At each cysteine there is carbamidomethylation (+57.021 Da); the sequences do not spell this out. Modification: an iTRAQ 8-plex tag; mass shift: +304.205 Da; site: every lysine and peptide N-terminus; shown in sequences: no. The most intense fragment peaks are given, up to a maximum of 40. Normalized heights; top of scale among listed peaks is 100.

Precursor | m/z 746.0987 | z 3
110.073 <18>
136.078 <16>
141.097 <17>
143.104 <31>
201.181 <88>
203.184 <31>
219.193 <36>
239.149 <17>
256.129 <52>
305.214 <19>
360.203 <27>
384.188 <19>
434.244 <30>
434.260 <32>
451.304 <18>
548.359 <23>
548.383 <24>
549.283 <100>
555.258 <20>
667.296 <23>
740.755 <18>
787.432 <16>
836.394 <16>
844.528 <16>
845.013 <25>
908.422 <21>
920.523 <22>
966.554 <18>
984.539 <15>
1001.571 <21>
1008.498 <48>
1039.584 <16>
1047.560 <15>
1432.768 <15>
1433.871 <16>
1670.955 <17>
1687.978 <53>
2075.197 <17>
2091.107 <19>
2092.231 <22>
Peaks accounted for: 1687.978 = y11 | 434.260 = b1 +E | 549.283 = b2 +D | 1670.955 = y11-NH3 | 787.432 = b4-NH3 | 305.214 = cleaved tag
First choice: EDVRPIFWANRPK
Estimated probability: 0.60
Lower-ranked matches: none of these - 0.40
Neutral mass: 2235.274 Da

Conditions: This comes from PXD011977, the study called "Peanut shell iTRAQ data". The biological source of the sample is Arachis hypogaea. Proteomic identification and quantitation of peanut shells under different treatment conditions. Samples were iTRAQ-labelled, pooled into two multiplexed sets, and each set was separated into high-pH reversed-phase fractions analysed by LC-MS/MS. Sample details: run type: fraction series; material: shell; extract: high-pH reversed-phase peptide fraction; itraq channels: mixed treatment conditions. The peptides come from proteins digested with trypsin. Mass spectrometer: TripleTOF 5600.